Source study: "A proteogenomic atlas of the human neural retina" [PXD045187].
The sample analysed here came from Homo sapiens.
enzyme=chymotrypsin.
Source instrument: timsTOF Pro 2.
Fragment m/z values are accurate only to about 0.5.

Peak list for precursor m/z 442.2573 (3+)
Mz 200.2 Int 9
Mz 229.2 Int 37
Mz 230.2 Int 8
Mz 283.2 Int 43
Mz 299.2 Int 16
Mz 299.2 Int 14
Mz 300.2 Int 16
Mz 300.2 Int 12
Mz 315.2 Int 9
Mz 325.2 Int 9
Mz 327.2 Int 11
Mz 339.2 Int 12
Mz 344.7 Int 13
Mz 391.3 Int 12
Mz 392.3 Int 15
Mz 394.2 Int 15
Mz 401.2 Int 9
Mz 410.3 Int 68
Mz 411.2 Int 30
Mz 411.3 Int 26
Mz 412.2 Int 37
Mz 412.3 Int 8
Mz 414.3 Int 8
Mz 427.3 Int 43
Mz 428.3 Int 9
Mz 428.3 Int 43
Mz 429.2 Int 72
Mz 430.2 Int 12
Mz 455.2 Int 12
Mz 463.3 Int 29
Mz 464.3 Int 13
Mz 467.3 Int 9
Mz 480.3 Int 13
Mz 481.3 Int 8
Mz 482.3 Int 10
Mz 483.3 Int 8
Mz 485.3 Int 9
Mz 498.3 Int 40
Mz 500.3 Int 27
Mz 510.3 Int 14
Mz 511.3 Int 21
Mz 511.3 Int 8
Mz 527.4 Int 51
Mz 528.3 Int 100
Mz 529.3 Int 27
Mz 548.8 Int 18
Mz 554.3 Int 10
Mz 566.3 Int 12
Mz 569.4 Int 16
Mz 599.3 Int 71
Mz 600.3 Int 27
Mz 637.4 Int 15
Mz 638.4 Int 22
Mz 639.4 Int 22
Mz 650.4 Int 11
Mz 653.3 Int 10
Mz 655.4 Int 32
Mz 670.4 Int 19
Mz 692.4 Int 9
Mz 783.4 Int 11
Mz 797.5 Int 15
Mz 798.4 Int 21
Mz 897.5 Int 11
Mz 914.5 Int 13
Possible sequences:
1. NGKEVAAQVKAPL (prob. 99%)
PTMs: none; Elemental formula: C58H101N17O18; Calculated monoisotopic mass: 1323.7510 Da; Mass error: -0.7 ppm; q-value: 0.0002; Source protein: Parkinson disease protein 7 (PARK7, Q99497); Location: 173-185; Precursor neutral mass: 1323.750 Da
Peak identities:
ion	m/z
y2	229.2
b3-NH3 or y3-NH3	283.2
a4	401.2
y4-H2O	410.3
b4-NH3	412.2
y4	428.3
b4	429.2
b4 13C	430.2
a5	500.3
b5-H2O or y5-NH3	510.3
b5-NH3	511.3
y5	527.4
b5	528.3
b5 13C	529.3
b11(2+)	548.8
b6	599.3
b6 13C	600.3
y6	655.4
b7	670.4
y8	797.5
b8	798.4
b9	897.5